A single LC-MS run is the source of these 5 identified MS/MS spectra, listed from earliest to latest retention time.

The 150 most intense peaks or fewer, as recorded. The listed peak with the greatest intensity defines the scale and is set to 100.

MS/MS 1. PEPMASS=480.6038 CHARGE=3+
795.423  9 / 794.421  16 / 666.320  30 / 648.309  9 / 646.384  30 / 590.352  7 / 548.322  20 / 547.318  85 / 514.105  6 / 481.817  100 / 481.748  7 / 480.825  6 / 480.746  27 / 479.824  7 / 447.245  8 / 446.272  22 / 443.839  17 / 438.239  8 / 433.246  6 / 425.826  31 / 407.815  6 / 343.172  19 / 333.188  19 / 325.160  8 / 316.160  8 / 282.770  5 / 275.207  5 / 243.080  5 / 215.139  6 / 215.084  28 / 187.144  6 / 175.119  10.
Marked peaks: 175.119 y1, 187.144 internal TL-CO, 215.139 internal TL, 316.160 y3-NH3, 325.160 b3-H2O, 333.188 y3, 343.172 b3, 438.239 b8-H2O++, 446.272 y4, 447.245 b8++, 547.318 y5, 548.322 y5 isotope, 646.384 y6, 648.309 b6-H2O, 666.320 b6, 794.421 b7, 795.423 b7 isotope
Shortlist:
1. EGRPPEKVTLTGR [high, 99%]
Modified residues: none
Molecular formula: C61H106N20O20
Measured neutral mass: 1438.790 Da
Order not shown by the fragments: E1-R3, P4-E6, T11-G12

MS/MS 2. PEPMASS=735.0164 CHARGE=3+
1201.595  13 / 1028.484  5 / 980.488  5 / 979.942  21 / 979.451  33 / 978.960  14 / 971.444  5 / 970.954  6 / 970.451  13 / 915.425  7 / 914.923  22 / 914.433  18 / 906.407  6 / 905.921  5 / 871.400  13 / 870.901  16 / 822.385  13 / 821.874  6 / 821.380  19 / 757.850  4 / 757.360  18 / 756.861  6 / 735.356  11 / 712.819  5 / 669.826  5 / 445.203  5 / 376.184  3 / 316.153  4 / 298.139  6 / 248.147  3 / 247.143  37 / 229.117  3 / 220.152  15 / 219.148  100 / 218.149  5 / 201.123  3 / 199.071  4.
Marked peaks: 201.123 y2-NH3, 218.149 y2, 219.148 a2, 220.152 a2 isotope, 229.117 internal VE, 247.143 b2, 248.147 b2 isotope, 376.184 b3, 445.203 b4-H2O, 669.826 y12++, 756.861 y14++, 821.380 y15++, 870.901 y16++, 871.400 y16++ isotope, 905.921 y17-NH3++, 914.433 y17++, 970.451 y18-NH3++, 970.954 y18-NH3++ isotope, 978.960 y18++, 1028.484 y19++, 1201.595 y11
Shortlist:
1. FVESVESSHGDQDRQNAVAK [fairly high, 90%]
Modified residues: none
Molecular formula: C91H143N29O35
Measured neutral mass: 2202.027 Da
Order not shown by the fragments: G10-V18, A19-K20

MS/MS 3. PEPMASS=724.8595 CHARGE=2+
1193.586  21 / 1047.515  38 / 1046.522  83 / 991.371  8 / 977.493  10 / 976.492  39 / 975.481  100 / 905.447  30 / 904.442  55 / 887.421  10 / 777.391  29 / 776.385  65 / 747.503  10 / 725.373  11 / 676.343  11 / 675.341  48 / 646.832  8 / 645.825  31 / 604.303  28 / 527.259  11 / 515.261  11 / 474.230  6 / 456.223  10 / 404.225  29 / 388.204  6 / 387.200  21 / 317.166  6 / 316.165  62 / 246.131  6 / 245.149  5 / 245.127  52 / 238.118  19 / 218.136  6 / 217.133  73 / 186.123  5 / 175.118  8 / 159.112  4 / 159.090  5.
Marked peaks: 175.118 y1, 217.133 internal PF-CO, 218.136 internal PF-CO isotope, 238.118 b3-H2O, 245.127 internal PF, 246.131 internal PF isotope, 316.165 internal PFA, 317.166 internal PFA isotope, 387.200 y4-NH3, 388.204 y4-NH3 isotope, 404.225 y4, 456.223 b5-H2O, 474.230 b5, 515.261 y5-H2O, 527.259 b6-H2O, 604.303 y6, 645.825 y13++, 675.341 y7, 676.343 y7 isotope, 776.385 y8, 777.391 y8 isotope, 887.421 y9-NH3, 904.442 y9, 905.447 y9 isotope, 975.481 y10, 976.492 y10 isotope, 977.493 y10 2nd isotope, 1046.522 y11, 1193.586 y12
Shortlist:
1. GTPFAAQTAAESAAR [high, 99%]
Modified residues: none
Molecular formula: C61H97N19O22
Measured neutral mass: 1447.704 Da
Order not shown by the fragments: G1-T2, A10-E11, S12-A14

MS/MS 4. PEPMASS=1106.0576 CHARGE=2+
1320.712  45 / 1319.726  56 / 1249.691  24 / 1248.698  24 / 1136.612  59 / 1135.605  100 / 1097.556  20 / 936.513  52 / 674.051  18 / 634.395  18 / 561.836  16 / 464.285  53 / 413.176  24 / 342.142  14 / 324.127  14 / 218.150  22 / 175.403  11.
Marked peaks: 218.150 y2, 342.142 b5-H2O, 413.176 b6-H2O, 464.285 y4, 634.395 y6, 936.513 y10, 1097.556 prec-NH3++, 1135.605 y12, 1136.612 y12 isotope, 1248.698 y13, 1249.691 y13 isotope, 1319.726 y14
Shortlist:
1. SGGSAANSM[+15.9949]IALAQSGGTGIFVAK [fairly high, 90%]
Modified residues: oxidation on M9
Molecular formula: C93H155N27O33S
Measured neutral mass: 2210.101 Da
Order not shown by the fragments: S1-I10, A13-Q14, S15-T18, G19-I20, F21-V22, A23-K24

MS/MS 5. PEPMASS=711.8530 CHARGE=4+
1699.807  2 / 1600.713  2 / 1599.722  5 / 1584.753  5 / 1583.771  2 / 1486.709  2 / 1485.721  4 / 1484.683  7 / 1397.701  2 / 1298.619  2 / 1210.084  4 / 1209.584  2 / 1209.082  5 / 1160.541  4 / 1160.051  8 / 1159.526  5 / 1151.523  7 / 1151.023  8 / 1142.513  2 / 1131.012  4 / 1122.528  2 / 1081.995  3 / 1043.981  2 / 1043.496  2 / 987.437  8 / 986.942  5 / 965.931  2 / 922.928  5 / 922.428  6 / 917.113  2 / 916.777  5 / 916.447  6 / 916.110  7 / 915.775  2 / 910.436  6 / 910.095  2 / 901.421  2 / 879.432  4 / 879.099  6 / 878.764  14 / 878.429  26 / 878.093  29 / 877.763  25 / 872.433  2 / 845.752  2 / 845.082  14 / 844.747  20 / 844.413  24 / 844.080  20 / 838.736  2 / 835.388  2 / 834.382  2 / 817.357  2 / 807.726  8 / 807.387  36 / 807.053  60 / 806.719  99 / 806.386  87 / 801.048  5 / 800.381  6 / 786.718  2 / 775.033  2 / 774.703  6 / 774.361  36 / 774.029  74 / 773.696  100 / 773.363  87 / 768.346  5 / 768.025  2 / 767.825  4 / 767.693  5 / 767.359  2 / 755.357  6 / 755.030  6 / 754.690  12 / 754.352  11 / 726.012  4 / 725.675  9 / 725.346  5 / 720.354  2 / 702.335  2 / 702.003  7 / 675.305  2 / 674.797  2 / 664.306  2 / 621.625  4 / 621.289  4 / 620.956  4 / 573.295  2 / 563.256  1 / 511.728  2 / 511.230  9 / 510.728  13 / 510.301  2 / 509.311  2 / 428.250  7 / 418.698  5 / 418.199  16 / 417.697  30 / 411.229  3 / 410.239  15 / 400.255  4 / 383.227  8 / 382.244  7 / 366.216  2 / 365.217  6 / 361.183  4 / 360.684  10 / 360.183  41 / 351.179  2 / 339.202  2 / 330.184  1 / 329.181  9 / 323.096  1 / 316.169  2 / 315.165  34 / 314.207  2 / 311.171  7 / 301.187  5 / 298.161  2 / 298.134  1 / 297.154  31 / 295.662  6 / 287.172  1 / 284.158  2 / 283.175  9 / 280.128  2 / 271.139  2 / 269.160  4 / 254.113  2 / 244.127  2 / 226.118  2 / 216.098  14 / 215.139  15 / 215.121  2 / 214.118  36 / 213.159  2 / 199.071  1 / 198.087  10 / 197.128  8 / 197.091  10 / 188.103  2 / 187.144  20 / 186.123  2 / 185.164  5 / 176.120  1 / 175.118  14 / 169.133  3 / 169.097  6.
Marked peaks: 175.118 y1, 176.120 y1 isotope, 185.164 internal LV-CO, 186.123 a2, 187.144 internal TL-CO, 188.103 internal NT-CO, 197.091 b2-NH3, 197.128 internal TL-H2O, 198.087 internal NT-H2O, 213.159 internal LV, 214.118 b2, 215.121 b2 isotope, 215.139 internal TL, 216.098 internal NT, 226.118 internal VGS-H2O, 244.127 internal VGS, 287.172 a3, 295.662 y4++, 297.154 b3-H2O, 298.161 b3-H2O isotope, 311.171 internal NTL-H2O, 314.207 internal TLV, 315.165 b3, 316.169 b3 isotope, 329.181 internal NTL, 330.184 internal NTL isotope, 351.179 y5-H2O++, 360.183 y5++, 360.684 y5++ isotope, 361.183 y5++ 2nd isotope, 400.255 a4, 410.239 b4-H2O, 417.697 y6++, 418.199 y6++ isotope, 418.698 y6++ 2nd isotope, 428.250 b4, 509.311 b5-H2O, 510.728 y8++, 511.230 y8++ isotope, 511.728 y8++ 2nd isotope, 573.295 y4-NH3, 620.956 y16+++, 621.289 y16+++ isotope, 621.625 y16+++ 2nd isotope, 674.797 y11++, 725.346 y19+++, 725.675 y19+++ isotope, 726.012 y19+++ 2nd isotope, 754.352 y20+++, 754.690 y20+++ isotope, 755.030 y20+++ 2nd isotope, 767.825 y13++, 773.363 y21+++, 773.696 y21+++ isotope, 774.029 y21+++ 2nd isotope, 774.361 y21+++ 3rd isotope, 806.386 y22+++, 806.719 y22+++ isotope, 807.053 y22+++ 2nd isotope, 807.387 y22+++ 3rd isotope, 817.357 y6-NH3, 834.382 y6, 835.388 y6 isotope, 844.080 y23+++, 844.413 y23+++ isotope, 844.747 y23+++ 2nd isotope, 845.082 y23+++ 3rd isotope, 877.763 y24+++, 878.093 y24+++ isotope, 878.429 y24+++ 2nd isotope, 878.764 y24+++ 3rd isotope, 915.775 y25+++, 986.942 y17-NH3++, 987.437 y17-NH3++ isotope, 1151.023 y21-NH3++, 1151.523 y21-NH3++ isotope, 1209.082 y22++, 1209.584 y22++ isotope, 1210.084 y22++ 2nd isotope
Shortlist:
1. VNTLVGSALEAVRGEQAEADDEQMRR [high, 99%]
Modified residues: none
Molecular formula: C115H194N38O44S
Measured neutral mass: 2843.383 Da
Order not shown by the fragments: A8-E10, A11-R13, G14-E15, Q16-E18, A19-D20, Q23-R25

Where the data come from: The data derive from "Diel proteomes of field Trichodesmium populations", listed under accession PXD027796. Sample details: organism: Trichodesmium; material: colonies of mixed morphology; setting: open ocean surface, subtropical Atlantic; extract: SDS protein extract, tryptic digest. enzyme=trypsin. The spectra were recorded on Q Exactive HF.